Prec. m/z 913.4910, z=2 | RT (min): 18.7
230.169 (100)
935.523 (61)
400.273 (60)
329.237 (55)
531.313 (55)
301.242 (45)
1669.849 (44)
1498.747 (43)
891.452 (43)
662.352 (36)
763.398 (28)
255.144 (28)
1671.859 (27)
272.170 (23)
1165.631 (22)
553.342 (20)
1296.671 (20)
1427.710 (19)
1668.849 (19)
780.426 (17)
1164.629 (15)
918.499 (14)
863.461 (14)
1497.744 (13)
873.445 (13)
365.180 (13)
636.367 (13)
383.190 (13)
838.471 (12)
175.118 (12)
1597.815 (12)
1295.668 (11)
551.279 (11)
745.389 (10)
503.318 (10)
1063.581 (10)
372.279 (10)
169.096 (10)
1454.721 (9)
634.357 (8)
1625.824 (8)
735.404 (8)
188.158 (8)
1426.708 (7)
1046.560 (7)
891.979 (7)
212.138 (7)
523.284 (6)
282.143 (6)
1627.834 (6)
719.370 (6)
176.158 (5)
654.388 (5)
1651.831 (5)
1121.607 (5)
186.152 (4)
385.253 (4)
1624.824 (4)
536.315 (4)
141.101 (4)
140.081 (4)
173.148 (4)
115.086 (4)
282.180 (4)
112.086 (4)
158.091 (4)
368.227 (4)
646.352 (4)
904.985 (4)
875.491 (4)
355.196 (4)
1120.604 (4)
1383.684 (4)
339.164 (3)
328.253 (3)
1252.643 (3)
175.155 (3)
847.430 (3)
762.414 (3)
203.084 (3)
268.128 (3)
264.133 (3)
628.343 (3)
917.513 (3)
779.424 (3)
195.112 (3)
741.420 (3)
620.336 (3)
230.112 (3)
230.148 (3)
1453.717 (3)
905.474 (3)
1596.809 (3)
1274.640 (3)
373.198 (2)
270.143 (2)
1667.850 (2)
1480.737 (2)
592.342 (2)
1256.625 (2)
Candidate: (tmt)-VAMMTQPPSTPALPR [0.99]
Modifications: a TMT 6/10/11-plex tag on the N-terminus | Elemental formula: C77[13C]4H137N20[15N]O22S2 | Theoretical neutral mass: 1824.9793 Da | Precursor mass error: -6.5 ppm | Intensity explained: 67% | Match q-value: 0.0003 | Neutral mass: 1824.967 Da | Residues whose order the peaks leave open: P11-A12
Interpreted peaks: imm. R-17 = 112.086, PA-28 internal = 141.101, y1-17 = 158.091, PA internal = 169.096, y1 = 175.118, PP internal = 195.112, AM internal = 203.084, TQ internal = 230.112, intact tag = 230.169, y2-17 = 255.144, PPS-18 internal = 264.133, TPA internal = 270.143, y2 = 272.170, PPS internal = 282.143, PAL internal = 282.180, a1 = 301.242, b1 = 329.237, y3-17 = 368.227, a2 = 372.279, PPST internal = 383.190, y3 = 385.253, b2 = 400.273, a3 = 503.318, y10-18^2 = 523.284, b3 = 531.313, y5-17 = 536.315, PPSTPA internal = 551.279, y5 = 553.342, a4 = 634.357, y6 = 654.388, b4 = 662.352, a5 = 735.404, y7 = 741.420, b5-18 = 745.389, b5 = 763.398, y8 = 838.471, a6 = 863.461, b6-18 = 873.445, b6 = 891.452, parent-17^2 = 904.985, y9-18 = 917.513, y9-17 = 918.499, y9 = 935.523, y10-17 = 1046.560, y10 = 1063.581, y11 = 1164.629, y12 = 1295.668, y13 = 1426.708, y14 = 1497.744

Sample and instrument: Proteolytic enzyme: trypsin. Fragmentation was carried out by HCD.